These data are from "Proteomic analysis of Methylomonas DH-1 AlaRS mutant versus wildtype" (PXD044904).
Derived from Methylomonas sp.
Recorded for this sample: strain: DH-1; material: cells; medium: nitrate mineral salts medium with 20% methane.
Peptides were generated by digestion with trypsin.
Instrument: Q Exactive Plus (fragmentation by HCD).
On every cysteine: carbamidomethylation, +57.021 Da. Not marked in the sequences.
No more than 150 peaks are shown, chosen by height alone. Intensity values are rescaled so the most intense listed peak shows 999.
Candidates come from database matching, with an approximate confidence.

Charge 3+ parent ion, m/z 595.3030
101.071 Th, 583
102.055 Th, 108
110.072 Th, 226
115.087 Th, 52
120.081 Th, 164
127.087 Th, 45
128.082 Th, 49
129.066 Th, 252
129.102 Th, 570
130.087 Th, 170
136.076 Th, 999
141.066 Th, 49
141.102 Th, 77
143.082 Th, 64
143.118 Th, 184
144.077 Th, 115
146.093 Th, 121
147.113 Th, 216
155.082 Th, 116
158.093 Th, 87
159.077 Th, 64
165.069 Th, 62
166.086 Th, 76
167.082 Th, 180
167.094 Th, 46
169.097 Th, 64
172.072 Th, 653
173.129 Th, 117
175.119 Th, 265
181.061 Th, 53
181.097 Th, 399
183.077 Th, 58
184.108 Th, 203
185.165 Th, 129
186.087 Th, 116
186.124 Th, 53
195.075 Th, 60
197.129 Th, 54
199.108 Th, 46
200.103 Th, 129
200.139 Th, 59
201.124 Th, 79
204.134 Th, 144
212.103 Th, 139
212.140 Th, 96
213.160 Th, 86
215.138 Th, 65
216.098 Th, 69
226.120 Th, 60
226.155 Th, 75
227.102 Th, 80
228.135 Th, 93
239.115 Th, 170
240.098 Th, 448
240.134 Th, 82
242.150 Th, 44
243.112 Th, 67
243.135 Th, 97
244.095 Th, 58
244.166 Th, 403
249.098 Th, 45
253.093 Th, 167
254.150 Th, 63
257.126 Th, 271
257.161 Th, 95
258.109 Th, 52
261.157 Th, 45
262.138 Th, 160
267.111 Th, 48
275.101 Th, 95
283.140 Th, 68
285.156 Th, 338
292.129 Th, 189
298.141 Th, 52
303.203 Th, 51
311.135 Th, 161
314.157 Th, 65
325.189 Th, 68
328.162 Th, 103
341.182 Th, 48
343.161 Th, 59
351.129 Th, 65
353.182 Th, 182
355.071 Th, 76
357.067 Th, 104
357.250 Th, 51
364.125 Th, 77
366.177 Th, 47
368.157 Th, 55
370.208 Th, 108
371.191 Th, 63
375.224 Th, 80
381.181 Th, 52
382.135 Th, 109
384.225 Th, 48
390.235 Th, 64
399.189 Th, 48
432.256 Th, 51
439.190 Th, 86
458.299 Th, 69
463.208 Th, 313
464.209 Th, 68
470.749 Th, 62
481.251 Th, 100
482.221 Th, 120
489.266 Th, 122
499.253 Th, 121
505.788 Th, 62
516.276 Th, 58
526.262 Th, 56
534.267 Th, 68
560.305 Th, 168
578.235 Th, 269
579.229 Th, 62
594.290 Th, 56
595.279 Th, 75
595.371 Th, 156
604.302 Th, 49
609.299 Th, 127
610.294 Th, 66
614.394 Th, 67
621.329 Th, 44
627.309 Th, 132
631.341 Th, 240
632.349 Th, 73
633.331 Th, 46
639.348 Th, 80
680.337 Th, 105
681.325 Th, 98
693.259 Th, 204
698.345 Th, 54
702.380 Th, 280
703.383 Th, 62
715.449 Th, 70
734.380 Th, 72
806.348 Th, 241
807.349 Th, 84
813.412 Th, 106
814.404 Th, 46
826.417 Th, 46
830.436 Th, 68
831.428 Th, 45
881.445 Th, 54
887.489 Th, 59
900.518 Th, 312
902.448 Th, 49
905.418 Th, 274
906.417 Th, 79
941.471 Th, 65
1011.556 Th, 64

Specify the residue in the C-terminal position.
That is lysine (K).

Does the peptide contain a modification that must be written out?
No modifications to list.

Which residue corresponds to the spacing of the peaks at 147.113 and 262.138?
The gap equals 115.025 and corresponds to aspartate (D), which has a residue mass of 115.027.

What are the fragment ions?
147.113	y1 +K
262.138	y2 +D
375.224	y3 +L
489.266	y4 +N
560.305	y5 +A
631.341	y6 +A
702.380	y7 +A
830.436	y8 +Q
257.126	b2 +QQ
370.208	b3 +L
499.253	b4 +E
627.309	b5 +Q
698.345	b6 +A
129.102	y1-H2O
130.087	y1-NH3
813.412	y8-NH3
941.471	y9-NH3
470.749	y9-H2O^2
239.115	b2-H2O
240.098	b2-NH3
353.182	b3-NH3
482.221	b4-NH3
609.299	b5-H2O
680.337	b6-H2O
681.325	b6-NH3
101.071	a1
328.162	internal QAQ
343.161	internal NLD
371.191	internal QLE
102.055	imm. E
632.349	y6+i
703.383	y7+i

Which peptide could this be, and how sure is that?
  QQLEQAQQQAAANLDK: 0.99

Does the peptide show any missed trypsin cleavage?
Missed sites: 0.

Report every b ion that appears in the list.
b2, b3, b4, b5 and b6.